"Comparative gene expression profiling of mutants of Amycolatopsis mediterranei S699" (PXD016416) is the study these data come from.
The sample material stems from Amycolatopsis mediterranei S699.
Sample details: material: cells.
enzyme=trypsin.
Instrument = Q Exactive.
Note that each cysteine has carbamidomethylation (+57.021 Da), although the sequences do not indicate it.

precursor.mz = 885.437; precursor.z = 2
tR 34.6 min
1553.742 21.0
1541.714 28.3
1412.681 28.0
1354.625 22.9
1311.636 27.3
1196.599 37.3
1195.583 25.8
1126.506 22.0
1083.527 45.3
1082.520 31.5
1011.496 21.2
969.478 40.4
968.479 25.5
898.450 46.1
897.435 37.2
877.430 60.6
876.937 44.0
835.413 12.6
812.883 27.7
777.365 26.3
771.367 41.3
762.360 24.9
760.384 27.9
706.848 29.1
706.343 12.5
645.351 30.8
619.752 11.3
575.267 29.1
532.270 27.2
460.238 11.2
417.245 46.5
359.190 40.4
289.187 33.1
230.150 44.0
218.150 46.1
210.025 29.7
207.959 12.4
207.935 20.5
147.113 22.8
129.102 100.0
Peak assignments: y1-H2O (129.102); y4 (417.245); y2 (218.150); b2 (230.150); b3 (359.190); y8 (897.435); y3 (289.187); y10 (1082.520); y6 (645.351); b5 (575.267); y7 (760.384); y5 (532.270); y9 (968.479); y14-NH3^2+ (762.360); y1 (147.113); y13^2+ (706.343); b4 (460.238)
Match: TKETDLNAHDIDQAAK
Probability: 0.99
Also possible: none in contention
Formula: C73H120N22O29; Theoretical neutral mass: 1768.8592 Da; Bonds covered: 14 of 15; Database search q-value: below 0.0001; Protein match: Large ribosomal subunit protein uL11 (rplK, A0A9R0U617); Residues: 114-129; Protein's organism: Amycolatopsis mediterranei